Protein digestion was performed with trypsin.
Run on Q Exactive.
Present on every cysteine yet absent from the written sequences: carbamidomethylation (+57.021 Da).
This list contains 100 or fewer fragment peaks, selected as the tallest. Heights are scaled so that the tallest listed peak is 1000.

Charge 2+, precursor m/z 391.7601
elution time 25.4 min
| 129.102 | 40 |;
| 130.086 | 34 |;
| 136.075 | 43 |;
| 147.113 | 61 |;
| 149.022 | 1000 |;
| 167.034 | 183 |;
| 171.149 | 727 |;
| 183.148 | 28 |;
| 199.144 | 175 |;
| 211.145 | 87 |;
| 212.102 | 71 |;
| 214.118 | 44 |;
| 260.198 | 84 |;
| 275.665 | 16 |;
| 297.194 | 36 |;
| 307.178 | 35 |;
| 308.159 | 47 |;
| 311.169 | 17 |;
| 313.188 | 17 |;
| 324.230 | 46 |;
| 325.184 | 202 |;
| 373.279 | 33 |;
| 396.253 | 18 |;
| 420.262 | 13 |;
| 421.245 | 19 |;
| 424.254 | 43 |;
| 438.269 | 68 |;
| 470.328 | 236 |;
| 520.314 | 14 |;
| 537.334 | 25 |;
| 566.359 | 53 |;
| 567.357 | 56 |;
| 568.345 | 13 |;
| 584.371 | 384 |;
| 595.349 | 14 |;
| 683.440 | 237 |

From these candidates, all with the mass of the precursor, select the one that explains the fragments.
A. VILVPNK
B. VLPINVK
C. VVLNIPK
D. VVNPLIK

VVNPLIK, choice D. The b and y ion matches total 2 for A, 3 for B, 4 for C and 8 for D.

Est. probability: 0.99
What each peak is: 129.102 is y1-H2O | 130.086 is y1-NH3 | 147.113 is y1 | 171.149 is a2 | 183.148 is internal PL-CO | 199.144 is b2 | 211.145 is internal PL | 212.102 is internal NP | 214.118 is internal VN | 260.198 is y2 | 311.169 is internal VNP | 313.188 is b3 | 324.230 is internal PLI | 325.184 is internal NPL | 373.279 is y3 | 424.254 is internal VNPL | 438.269 is internal NPLI | 470.328 is y4 | 567.357 is y5-NH3 | 584.371 is y5 | 683.440 is y6